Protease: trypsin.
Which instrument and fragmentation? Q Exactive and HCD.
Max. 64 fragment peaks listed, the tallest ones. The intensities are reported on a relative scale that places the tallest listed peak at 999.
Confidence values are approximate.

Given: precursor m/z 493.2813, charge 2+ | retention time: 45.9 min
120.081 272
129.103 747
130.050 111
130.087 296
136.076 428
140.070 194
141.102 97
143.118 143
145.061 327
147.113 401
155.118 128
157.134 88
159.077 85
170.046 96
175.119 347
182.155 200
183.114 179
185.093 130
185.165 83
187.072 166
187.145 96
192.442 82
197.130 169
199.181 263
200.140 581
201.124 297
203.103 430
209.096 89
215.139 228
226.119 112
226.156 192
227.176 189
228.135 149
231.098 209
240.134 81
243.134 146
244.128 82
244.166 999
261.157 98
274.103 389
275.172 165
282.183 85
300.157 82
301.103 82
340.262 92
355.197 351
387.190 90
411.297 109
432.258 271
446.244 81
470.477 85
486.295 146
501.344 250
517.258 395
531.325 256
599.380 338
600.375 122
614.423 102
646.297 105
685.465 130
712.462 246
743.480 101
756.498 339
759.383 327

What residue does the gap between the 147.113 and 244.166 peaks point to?
The gap amounts to 97.053; the matching residue is proline (P) at residue mass 97.053.

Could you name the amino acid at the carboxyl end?
Lysine, symbol K.

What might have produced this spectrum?
SGELLIEPK (0.99)

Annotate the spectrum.
y2: 244.166
y1-H2O: 129.103
y1: 147.113
b3: 274.103
y3-H2O: 355.197
y5: 599.380
b2: 145.061
y1-NH3: 130.087
y6: 712.462
y2-H2O: 226.156
y4: 486.295
int(LLI): 340.262
b4: 387.190
int(GEL): 300.157

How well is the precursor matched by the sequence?
Computed m/z 493.2819, giving -1.1 ppm error.

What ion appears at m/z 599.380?
The peak at m/z 599.380 comes from y5, that is, the last 5 residues (LIEPK), charge 1+.

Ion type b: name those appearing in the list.
b2, b3 and b4.

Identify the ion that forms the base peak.
The ion y2 gives the peak at m/z 244.166; it corresponds to the last 2 residues (PK), charge 1+.